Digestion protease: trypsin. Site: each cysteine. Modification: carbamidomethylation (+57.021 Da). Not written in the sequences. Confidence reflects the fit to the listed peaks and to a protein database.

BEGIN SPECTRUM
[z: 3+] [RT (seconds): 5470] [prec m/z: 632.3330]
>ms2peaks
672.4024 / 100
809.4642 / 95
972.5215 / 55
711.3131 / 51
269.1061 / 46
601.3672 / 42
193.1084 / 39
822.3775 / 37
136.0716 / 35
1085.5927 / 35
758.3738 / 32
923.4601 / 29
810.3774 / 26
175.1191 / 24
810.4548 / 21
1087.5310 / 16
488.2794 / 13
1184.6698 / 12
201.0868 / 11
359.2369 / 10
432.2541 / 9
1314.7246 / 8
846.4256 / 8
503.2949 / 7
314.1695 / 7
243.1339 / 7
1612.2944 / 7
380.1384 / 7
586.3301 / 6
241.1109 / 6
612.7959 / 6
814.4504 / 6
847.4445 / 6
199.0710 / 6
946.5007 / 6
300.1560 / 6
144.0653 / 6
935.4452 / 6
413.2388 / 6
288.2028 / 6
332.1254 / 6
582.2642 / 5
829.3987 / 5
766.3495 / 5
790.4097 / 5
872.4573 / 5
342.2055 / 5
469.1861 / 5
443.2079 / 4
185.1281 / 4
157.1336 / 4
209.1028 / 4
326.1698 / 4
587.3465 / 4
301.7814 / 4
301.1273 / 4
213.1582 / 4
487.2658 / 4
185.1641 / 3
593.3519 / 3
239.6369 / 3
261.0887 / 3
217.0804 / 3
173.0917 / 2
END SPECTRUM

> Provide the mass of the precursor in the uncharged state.
1893.977 Da = 3 × (m/z − 1.00728).

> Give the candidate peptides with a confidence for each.
1. HMEALEVLYHALELAR | near certain

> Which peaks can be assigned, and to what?
  175.1191 y1 +R
  359.2369 y3 +LA
  488.2794 y4 +E
  601.3672 y5 +L
  672.4024 y6 +A
  809.4642 y7 +H
  972.5215 y8 +Y
  1085.5927 y9 +L
  1184.6698 y10 +V
  269.1061 b2 +HM
  469.1861 b4 +EA
  582.2642 b5 +L
  711.3131 b6 +E
  810.3774 b7 +V
  923.4601 b8 +L
  380.1384 b3-H2O
  241.1109 a2
  157.1336 internal AL-CO
  173.0917 internal EA-CO
  185.1281 internal AL
  185.1641 internal VL-CO
  201.0868 internal EA
  209.1028 internal HA
  213.1582 internal VL
  243.1339 internal LE
  261.0887 internal ME
  301.1273 internal YH
  314.1695 internal EAL
  332.1254 internal MEA
  413.2388 internal ALEV

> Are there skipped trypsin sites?
Missed sites: 0.

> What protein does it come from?
Methyltransferase (SMACR_05314, A0A8S8ZY20), residues 124 to 139.